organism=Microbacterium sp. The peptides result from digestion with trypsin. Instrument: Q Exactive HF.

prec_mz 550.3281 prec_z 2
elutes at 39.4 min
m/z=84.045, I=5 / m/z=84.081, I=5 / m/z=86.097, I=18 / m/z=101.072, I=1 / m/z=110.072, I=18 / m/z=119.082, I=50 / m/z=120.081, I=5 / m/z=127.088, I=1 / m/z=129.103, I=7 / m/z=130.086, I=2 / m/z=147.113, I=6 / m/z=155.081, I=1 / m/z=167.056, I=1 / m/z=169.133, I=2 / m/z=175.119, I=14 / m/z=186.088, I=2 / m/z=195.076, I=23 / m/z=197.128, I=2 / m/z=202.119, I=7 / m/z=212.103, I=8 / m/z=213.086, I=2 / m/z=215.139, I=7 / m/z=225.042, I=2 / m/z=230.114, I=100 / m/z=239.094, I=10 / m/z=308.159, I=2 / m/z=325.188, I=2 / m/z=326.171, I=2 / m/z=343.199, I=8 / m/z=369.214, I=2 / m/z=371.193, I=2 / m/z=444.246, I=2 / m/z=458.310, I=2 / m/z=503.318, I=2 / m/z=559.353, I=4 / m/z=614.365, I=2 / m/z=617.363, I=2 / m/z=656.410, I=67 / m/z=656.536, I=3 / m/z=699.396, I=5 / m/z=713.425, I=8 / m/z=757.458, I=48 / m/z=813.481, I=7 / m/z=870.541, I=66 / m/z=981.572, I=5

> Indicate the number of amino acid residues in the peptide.
Number of residues: 10.

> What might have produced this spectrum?
1. TQITPTAVIR, 99%

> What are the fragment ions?
Imm-Q-17	84.045
Imm-L/I	86.097
Imm-Q	101.072
y1	175.119
internal-IT-18	197.128
a2	202.119
b2-18	212.103
b2-17	213.086
internal-IT	215.139
b2	230.114
b3-18	325.188
b3-17	326.171
b3	343.199
internal-PTAV	369.214
internal-TPTA	371.193
b4	444.246
y4	458.310
y5	559.353
y6	656.410
y7	757.458
y8	870.541
y9-17	981.572

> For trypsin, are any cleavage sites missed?
The peptide contains none.

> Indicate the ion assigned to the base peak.
m/z 230.114 corresponds to b2, i.e. the first 2 residues (TQ), charge 1+.